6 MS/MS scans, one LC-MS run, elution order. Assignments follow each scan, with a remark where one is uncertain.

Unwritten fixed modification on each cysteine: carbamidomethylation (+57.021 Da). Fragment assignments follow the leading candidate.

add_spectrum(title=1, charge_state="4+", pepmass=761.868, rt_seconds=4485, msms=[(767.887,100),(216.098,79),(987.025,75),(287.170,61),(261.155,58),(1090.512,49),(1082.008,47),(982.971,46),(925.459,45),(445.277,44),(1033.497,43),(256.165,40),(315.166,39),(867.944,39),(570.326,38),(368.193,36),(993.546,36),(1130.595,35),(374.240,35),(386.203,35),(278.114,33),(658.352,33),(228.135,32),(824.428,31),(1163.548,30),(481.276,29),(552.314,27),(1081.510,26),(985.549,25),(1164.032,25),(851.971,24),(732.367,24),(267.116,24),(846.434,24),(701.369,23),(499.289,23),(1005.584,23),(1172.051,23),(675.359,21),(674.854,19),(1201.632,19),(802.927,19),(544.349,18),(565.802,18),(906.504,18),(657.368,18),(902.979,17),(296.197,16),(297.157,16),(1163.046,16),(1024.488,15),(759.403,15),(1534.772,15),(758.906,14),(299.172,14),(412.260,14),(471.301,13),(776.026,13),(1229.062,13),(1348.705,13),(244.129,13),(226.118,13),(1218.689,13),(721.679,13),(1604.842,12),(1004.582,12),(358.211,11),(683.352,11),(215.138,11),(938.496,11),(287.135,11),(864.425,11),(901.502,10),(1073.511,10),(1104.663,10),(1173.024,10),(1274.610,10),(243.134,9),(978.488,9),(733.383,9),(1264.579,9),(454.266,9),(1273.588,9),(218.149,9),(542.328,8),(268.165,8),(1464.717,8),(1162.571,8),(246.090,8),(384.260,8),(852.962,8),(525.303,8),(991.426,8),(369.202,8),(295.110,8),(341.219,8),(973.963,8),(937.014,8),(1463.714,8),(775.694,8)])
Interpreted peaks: 216.10 [b3], 228.14 [internal QV], 244.13 [y2-17], 256.17 [internal ALA], 261.16 [y2], 267.12 [internal MY-28], 278.11 [internal YN], 287.17 [a4], 295.11 [internal MY], 297.16 [b4-18], 299.17 [internal QVA], 315.17 [b4], 341.22 [internal GVAL], 358.21 [a5], 368.19 [b5-18], 374.24 [y3], 386.20 [b5], 445.28 [y4], 481.28 [b6-18], 499.29 [b6], 542.33 [a7], 544.35 [y5], 552.31 [b7-18], 565.80 [y10^2], 570.33 [b7], 674.85 [y12^2], 675.36 [y12^2 13C], 683.35 [b8-18], 701.37 [b8], 732.37 [y13^2], 767.89 [y14^2], 824.43 [y15^2], 864.43 [b9], 867.94 [y16^2], 906.50 [y8], 925.46 [y17^2], 973.96 [y18-18^2], 982.97 [y18^2], 993.55 [y9], 1024.49 [y19-18^2], 1033.50 [y19^2], 1081.51 [y20-18^2], 1082.01 [y20-17^2], 1090.51 [y20^2], 1130.60 [y10], 1163.05 [y21-18^2], 1163.55 [y21-18^2 13C], 1172.05 [y21^2], 1201.63 [y11], 1229.06 [y22-17^2], 1264.58 [y23-17^2], 1348.71 [y12], 1463.71 [y13], 1464.72 [y13 13C], 1534.77 [y14]
Likeliest peptide: SAGVALAMYNTDDSIADFAHSSFQVALNK via the M+1 peak
Assignment confidence: secure, 99%
Elemental formula: C133H203N35O45S; Theoretical neutral mass: 3042.4393 Da; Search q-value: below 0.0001; Protein match: Isocitrate dehydrogenase [NADP] (PSYICH_LOCUS5210, A0A9P0CM69); Neutral mass: 3043.443 Da (M+1 peak)

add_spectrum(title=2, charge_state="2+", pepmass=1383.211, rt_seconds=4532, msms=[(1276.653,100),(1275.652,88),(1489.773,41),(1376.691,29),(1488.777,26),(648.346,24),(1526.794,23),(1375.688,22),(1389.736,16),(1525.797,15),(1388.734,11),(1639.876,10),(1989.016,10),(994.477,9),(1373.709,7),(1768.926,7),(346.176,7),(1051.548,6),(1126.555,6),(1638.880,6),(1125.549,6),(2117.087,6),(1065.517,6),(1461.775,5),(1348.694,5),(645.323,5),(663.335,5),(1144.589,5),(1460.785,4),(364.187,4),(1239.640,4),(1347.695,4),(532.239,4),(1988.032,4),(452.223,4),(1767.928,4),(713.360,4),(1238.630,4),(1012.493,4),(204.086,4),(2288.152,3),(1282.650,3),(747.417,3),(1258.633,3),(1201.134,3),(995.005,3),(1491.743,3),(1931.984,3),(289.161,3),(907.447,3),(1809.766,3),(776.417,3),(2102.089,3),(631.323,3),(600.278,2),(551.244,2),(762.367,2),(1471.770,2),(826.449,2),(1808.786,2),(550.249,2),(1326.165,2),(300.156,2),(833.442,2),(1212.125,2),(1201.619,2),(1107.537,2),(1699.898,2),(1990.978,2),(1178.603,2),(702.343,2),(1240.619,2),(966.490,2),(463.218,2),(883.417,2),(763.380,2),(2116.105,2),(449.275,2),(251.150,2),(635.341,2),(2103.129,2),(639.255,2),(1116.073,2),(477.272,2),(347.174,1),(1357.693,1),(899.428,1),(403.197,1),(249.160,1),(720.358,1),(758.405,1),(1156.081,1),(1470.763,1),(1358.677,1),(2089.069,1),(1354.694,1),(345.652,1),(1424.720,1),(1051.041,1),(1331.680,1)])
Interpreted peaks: 251.15 [internal IH], 289.16 [y2], 300.16 [internal IGE], 346.18 [b3-18], 364.19 [b3], 449.28 [a4], 452.22 [y3], 463.22 [internal YIGE], 477.27 [b4], 631.32 [y5-17], 635.34 [a6], 645.32 [b6-18], 648.35 [y5], 663.34 [b6], 747.42 [y6], 758.41 [b7-18], 776.42 [b7], 833.44 [b8], 907.45 [y7], 994.48 [y8], 1051.04 [y18^2], 1051.55 [y18^2 13C], 1065.52 [y9], 1107.54 [b10-18], 1125.55 [b10], 1126.56 [b10 13C], 1178.60 [y10], 1238.63 [b11], 1239.64 [b11 13C], 1258.63 [y11-17], 1275.65 [y11], 1276.65 [y11 13C], 1347.70 [a12], 1348.69 [a12 13C], 1357.69 [b12-18], 1373.71 [parent-17^2], 1375.69 [b12], 1376.69 [b12 13C], 1388.73 [y12], 1389.74 [y12 13C], 1460.79 [a13], 1470.76 [b13-18], 1471.77 [b13-18 13C], 1488.78 [b13], 1489.77 [b13 13C], 1525.80 [y13], 1526.79 [y13 13C], 1638.88 [y14], 1639.88 [y14 13C], 1767.93 [y15], 1768.93 [y15 13C], 1988.03 [y17], 2116.11 [b19]
Likeliest peptide: ISYIGELGYEIHIPLASCVPVYNR via the M+2 peak
Assignment confidence: secure, 99%
Elemental formula: C127H195N31O36S; Theoretical neutral mass: 2762.4102 Da; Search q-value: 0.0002; Protein match: Sarcosine dehydrogenase (PSYICH_LOCUS4877, A0A9P0GBV2); Neutral mass: 2764.407 Da (M+2 peak)

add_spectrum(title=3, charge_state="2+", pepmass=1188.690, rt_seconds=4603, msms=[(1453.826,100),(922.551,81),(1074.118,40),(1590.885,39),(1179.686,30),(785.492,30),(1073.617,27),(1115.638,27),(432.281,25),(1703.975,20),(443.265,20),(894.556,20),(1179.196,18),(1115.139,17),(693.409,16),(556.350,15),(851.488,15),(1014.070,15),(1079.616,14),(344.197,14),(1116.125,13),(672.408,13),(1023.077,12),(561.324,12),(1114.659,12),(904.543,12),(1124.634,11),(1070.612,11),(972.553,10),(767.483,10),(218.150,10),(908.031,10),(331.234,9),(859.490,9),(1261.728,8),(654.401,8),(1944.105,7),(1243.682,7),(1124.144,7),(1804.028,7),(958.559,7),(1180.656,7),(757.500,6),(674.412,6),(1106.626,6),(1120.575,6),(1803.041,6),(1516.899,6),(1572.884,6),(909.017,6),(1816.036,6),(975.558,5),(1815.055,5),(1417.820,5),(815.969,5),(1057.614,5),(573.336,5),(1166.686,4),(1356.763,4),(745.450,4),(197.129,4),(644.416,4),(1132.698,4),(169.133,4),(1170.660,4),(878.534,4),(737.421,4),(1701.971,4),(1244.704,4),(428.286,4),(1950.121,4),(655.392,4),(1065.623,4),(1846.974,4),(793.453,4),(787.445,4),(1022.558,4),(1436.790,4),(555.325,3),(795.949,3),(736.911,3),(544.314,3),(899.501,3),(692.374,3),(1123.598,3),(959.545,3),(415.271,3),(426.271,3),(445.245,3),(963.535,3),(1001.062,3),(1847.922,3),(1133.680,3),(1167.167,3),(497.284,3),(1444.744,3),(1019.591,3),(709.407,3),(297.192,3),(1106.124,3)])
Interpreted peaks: 169.13 [internal PV-28], 197.13 [internal PV], 218.15 [y2], 331.23 [y3], 344.20 [internal PVF], 426.27 [b4], 432.28 [y4], 443.27 [internal PVFV], 445.25 [internal TPVF], 497.28 [internal FVLH], 555.33 [b5-18], 556.35 [internal PVFVL], 561.32 [y5], 573.34 [b5], 644.42 [a6], 654.40 [b6-18], 672.41 [b6], 674.41 [y6], 693.41 [internal PVFVLH], 709.41 [b13^2], 745.45 [y7], 757.50 [a7], 767.48 [b7-18], 785.49 [b7], 795.95 [y15^2], 815.97 [b15^2], 851.49 [b16^2], 859.49 [y8], 894.56 [a8], 904.54 [b8-18], 908.03 [b17^2], 922.55 [b8], 958.56 [y9], 972.55 [b18^2], 975.56 [y18^2], 1014.07 [b19-18^2], 1023.08 [b19^2], 1070.61 [b20-18^2], 1073.62 [y20^2], 1074.12 [y20^2 13C], 1079.62 [b20^2], 1106.12 [b21-18^2], 1106.63 [b21-17^2], 1115.14 [b21^2], 1115.64 [y21-17^2], 1124.14 [y21^2], 1132.70 [b10], 1179.20 [parent-18^2], 1179.69 [parent-17^2], 1243.68 [y12], 1244.70 [b11-17], 1261.73 [b11], 1356.76 [y13], 1417.82 [b13], 1436.79 [y14-17], 1453.83 [y14], 1516.90 [b14], 1572.88 [y15-18], 1590.89 [y15], 1701.97 [b16], 1703.98 [y16], 1803.04 [y17], 1815.06 [b17], 1944.11 [b18], 1950.12 [y18]
Likeliest peptide: KTPVFVLHPIEGVVNALETLAK via the M+1 peak
Assignment confidence: secure, 99%
Elemental formula: C111H183N27O30; Theoretical neutral mass: 2374.3624 Da; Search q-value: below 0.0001; Protein match: Fatty acid synthase (PSYICH_LOCUS15116, A0A9P0DBQ1); Neutral mass: 2375.365 Da (M+1 peak)

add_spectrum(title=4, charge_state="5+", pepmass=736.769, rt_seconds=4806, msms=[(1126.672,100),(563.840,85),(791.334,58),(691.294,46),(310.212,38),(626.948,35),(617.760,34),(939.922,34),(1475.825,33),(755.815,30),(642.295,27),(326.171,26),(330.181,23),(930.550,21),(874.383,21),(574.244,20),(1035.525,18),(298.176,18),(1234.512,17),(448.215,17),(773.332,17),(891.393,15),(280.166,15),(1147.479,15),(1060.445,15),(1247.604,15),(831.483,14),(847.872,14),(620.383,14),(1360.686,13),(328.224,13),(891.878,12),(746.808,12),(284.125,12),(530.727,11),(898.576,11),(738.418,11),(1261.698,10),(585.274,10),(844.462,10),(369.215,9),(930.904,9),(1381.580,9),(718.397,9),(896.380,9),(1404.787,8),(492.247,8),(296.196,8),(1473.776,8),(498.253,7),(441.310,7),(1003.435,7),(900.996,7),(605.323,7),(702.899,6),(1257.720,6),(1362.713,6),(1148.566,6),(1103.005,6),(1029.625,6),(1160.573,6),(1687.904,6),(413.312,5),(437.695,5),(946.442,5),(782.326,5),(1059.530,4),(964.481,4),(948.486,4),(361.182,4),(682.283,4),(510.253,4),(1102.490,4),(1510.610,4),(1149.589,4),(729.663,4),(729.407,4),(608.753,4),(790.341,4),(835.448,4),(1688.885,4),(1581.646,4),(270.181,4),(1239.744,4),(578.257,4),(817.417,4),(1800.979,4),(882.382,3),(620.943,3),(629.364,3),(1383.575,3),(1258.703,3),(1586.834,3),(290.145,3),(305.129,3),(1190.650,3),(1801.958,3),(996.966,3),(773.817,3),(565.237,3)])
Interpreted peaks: 280.17 [internal LPS-18], 284.13 [internal APD], 290.15 [y2], 298.18 [internal LPS], 310.21 [b3-18], 326.17 [internal PDL], 328.22 [b3], 361.18 [y3], 369.22 [internal PSIA], 413.31 [a4], 437.70 [y8^2], 441.31 [b4], 448.22 [y4], 498.25 [internal PSIAE], 510.25 [internal PDLPS], 530.73 [y10^2], 565.24 [y11-18^2], 574.24 [y11^2], 578.26 [internal PDFFA], 585.27 [y5], 608.75 [y12-18^2], 617.76 [y12^2], 626.95 [y18^3], 629.36 [b11^2], 642.30 [y6], 682.28 [y13-18^2], 691.29 [y13^2], 702.90 [b12^2], 729.41 [b13-18^2], 738.42 [b13^2], 746.81 [y14-18^2], 755.82 [y14^2], 773.33 [y7], 782.33 [y15-18^2], 791.33 [y15^2], 835.45 [b15-18^2], 844.46 [b15^2], 847.87 [y16^2], 874.38 [y8], 882.38 [y17-18^2], 891.39 [y17^2], 898.58 [b8], 901.00 [b16^2], 930.90 [y18-18^2], 939.92 [y18^2], 1003.44 [y9], 1060.45 [y10], 1102.49 [y21^2], 1147.48 [y11], 1234.51 [y12], 1257.72 [b11], 1381.58 [y13], 1404.79 [b12], 1475.83 [b13], 1510.61 [y14], 1581.65 [y15], 1687.90 [b15], 1800.98 [b16]
Likeliest peptide: LTLLSTIRPDFFAPDLPSIAEFSSGETMGHSADR via the M+1 peak
Assignment confidence: secure, 99%
Elemental formula: C163H252N42O53S; Theoretical neutral mass: 3677.8036 Da; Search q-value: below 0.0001; Protein match: acetyl-CoA C-acyltransferase (PSYICH_LOCUS14316, A0A9P0DD85); Neutral mass: 3678.809 Da (M+1 peak)

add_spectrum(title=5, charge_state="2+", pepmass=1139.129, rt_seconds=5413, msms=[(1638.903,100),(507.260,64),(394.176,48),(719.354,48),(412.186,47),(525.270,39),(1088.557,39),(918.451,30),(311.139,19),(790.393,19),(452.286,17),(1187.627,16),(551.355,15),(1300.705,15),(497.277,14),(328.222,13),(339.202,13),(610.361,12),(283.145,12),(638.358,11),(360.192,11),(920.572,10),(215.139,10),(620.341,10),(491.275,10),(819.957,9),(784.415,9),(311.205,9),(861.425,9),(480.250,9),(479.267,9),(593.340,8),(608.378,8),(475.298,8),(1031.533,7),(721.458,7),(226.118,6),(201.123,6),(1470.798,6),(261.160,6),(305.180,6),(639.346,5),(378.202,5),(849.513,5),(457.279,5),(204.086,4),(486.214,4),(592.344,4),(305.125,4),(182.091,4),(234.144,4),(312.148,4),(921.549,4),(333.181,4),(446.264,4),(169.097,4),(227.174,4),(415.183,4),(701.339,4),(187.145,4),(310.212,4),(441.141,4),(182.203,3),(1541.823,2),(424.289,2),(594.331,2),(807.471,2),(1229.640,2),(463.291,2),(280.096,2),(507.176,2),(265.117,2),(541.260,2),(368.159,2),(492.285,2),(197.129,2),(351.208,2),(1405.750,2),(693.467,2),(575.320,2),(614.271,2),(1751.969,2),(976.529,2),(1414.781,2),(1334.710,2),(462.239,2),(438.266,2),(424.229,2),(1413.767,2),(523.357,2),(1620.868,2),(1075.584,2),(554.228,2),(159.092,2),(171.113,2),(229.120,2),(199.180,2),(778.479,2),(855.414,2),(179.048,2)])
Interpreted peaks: 159.09 [Imm-W], 169.10 [internal PA], 171.11 [internal GI], 187.15 [internal TL-28], 197.13 [internal TL-18], 199.18 [internal LI-28], 215.14 [internal TL], 226.12 [internal PAG], 227.17 [internal LI], 234.14 [y2], 265.12 [internal YT], 283.15 [a2], 305.18 [y3], 310.21 [internal TLI-18], 311.14 [b2], 328.22 [internal TLI], 339.20 [internal IPAG], 360.19 [internal YTL-18], 378.20 [internal YTL], 394.18 [b3-18], 412.19 [b3], 452.29 [internal PAGIL], 486.21 [internal APMW], 497.28 [a4], 507.26 [b4-18], 525.27 [b4], 551.36 [internal PAGILV], 610.36 [a5], 620.34 [b5-18], 638.36 [b5], 701.34 [y6-18], 719.35 [y6], 790.39 [y7], 819.96 [y17^2], 861.43 [y8], 918.45 [y9], 1031.53 [y10], 1088.56 [y11], 1187.63 [y12], 1300.71 [y13], 1470.80 [y15], 1620.87 [y17-18], 1638.90 [y17], 1751.97 [y18]
Likeliest peptide: FYTLIPAGILVGIGAAPMWASK via the M+1 peak
Assignment confidence: secure, 99%
Elemental formula: C110H170N24O26S; Theoretical neutral mass: 2275.2439 Da; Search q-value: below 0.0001; Protein match: UNC93-like protein (PSYICH_LOCUS305, A0A9P0G6X7); Neutral mass: 2276.243 Da (M+1 peak)

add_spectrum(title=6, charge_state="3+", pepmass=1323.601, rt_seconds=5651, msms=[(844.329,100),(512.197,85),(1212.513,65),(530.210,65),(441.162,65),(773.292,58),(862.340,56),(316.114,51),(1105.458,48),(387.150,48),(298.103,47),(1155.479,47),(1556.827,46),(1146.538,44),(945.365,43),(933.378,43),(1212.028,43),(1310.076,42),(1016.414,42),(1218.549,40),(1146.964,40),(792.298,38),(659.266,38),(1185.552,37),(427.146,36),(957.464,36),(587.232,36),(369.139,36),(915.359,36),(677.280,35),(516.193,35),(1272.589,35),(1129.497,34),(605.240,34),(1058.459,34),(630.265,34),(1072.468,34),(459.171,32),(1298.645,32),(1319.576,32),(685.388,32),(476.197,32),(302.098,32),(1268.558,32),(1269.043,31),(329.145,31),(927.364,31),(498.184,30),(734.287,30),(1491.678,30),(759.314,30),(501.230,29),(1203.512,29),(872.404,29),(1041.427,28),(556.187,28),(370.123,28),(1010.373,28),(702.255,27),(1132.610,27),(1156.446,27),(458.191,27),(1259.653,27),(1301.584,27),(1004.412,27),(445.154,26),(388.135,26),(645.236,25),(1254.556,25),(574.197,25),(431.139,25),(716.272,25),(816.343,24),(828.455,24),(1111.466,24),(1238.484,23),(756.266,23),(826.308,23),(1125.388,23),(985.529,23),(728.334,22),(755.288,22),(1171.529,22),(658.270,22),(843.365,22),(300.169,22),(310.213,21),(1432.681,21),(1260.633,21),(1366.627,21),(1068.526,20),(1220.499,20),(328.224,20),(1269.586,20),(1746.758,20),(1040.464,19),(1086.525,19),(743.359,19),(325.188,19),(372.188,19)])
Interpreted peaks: 298.10 [internal EEG-18], 302.10 [internal DDA], 310.21 [internal LIT-18], 316.11 [internal EEG], 328.22 [internal LIT], 329.15 [y4-18], 369.14 [internal QEE-18], 370.12 [internal EEE-18], 372.19 [internal TAAQ], 387.15 [internal QEE], 388.14 [internal EEE], 441.16 [b4-18], 445.15 [internal EEEG], 458.19 [y5-18], 459.17 [b4], 476.20 [y5], 512.20 [b5-18], 516.19 [internal QEEE], 530.21 [b5], 587.23 [y6-18], 605.24 [y6], 659.27 [b6-18], 677.28 [b6], 716.27 [y7-18], 734.29 [y7], 792.30 [b7], 844.33 [y8-18], 862.34 [y8], 915.36 [y9-18], 933.38 [y9], 1004.41 [y10], 1010.37 [b9], 1105.46 [y11], 1125.39 [b10], 1146.96 [b21-17^2], 1155.48 [b21^2], 1203.51 [b22-17^2], 1212.03 [b22^2], 1218.55 [y12], 1238.48 [b11], 1268.56 [b23^2], 1310.08 [b24-18^2], 1366.63 [b25-18^2], 1432.68 [y14]
Likeliest peptide: EVDDAFDAM(+15.99)DIDDNNRIDTGALITLLTAAQEEEGEAA via the M+1 peak
Assignment confidence: favoured, 70%
Other candidates: EVDDAFDAM(+15.99)DIDDN(+0.98)NRIDTGALITLLTAAQEEEGEAA - outside chance, 15%; EVDDAFDAM(+15.99)DIDDNN(+0.98)RIDTGALITLLTAAQEEEGEAA - outside chance, 10%
A deamidated peptide is hard to tell from a heavier isotope of the unmodified one.
Protein match: EF-hand domain-containing protein (PSYICH_LOCUS14767, A0A9P0D530); Neutral mass: 3967.781 Da (M+1 peak)

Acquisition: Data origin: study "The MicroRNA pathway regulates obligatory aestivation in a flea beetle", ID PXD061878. The sample comes from Psylliodes chrysocephalus. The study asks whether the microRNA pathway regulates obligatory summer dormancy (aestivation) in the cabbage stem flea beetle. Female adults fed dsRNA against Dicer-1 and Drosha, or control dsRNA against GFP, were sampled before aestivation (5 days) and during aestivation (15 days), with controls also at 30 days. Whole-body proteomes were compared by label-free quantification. The proteins had been digested by trypsin. How were the spectra acquired? On Q Exactive, using HCD.